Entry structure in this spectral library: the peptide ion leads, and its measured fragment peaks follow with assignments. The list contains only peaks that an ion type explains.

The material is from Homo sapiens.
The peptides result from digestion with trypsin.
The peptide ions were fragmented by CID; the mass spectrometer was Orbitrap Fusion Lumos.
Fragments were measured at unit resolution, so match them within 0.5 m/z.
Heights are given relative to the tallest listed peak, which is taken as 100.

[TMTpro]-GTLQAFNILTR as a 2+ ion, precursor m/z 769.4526
[
[362.22, 23] b1
[389.33, 16] y3
[463.30, 32] b2
[548.47, 16] a3
[576.45, 34] b3
[616.44, 25] y5
[704.42, 62] b4
[705.42, 17] b4 isotope
[747.48, 58] a5
[760.49, 100] prec-H2O++
[775.49, 30] b5
[834.54, 50] y7
[835.59, 15] y7 isotope
[922.56, 36] b6
[962.54, 55] y8
[963.65, 19] y8 isotope
[1036.65, 39] b7
[1037.64, 15] b7 isotope
[1075.70, 69] y9
[1076.67, 33] y9 isotope
[1149.71, 66] b8
[1150.62, 15] b8 isotope
[1176.72, 41] y10
[1262.76, 38] b9
[1363.74, 30] b10
[1364.84, 16] b10 isotope
]
Reliability: very high